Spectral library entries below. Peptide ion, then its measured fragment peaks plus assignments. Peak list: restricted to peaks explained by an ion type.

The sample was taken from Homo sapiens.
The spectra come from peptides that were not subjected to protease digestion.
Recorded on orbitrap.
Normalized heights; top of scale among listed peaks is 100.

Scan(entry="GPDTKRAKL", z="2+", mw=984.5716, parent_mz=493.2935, mass=[985.572,928.556,854.484,831.503,716.478,615.426,487.332,419.231,270.108,155.082,127.087,86.097,84.081,70.066], rel=[100,7,29,7,9,3,1,1,4,4,6,3,12,7], label=["precursor","y8","b8","y7","y6","y5","y4","b8-NH3(2+)","b3","b2","a2","imm(L/I)","imm(K-NH3)","imm(P)"])
Estimated probability: 99%